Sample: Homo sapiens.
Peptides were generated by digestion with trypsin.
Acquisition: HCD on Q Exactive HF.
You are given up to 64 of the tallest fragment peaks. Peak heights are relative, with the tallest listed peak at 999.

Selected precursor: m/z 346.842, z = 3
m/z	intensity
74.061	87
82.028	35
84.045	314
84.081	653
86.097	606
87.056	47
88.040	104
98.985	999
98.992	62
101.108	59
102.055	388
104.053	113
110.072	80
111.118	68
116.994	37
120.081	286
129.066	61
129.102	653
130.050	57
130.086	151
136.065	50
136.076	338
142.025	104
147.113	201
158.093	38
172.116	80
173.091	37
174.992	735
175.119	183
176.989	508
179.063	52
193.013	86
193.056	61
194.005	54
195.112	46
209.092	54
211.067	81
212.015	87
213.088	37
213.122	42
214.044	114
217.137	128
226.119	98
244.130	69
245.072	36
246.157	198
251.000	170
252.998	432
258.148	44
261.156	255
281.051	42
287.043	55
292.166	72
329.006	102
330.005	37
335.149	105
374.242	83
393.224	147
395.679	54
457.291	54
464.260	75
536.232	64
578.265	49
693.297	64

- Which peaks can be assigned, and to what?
  147.113 -> y1 +K | 74.061 -> y1^2 | 261.156 -> y2 +N | 374.242 -> y3 +I | 292.166 -> b2 +KY | 536.232 -> b4 +ED | 129.102 -> y1-18 | 130.086 -> y1-17 | 244.130 -> y2-17 | 101.108 -> a1 | 84.045 -> imm(E-18) | 84.081 -> imm(K-17) | 86.097 -> imm(L/I) | 87.056 -> imm(N) | 88.040 -> imm(D) | 102.055 -> imm(E) | 136.076 -> imm(Y)

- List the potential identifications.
  1. KYEDEINK - confident

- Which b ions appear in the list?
  b2 and b4.

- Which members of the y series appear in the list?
  y1, y2 and y3.

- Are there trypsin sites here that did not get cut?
  1 found, after K1.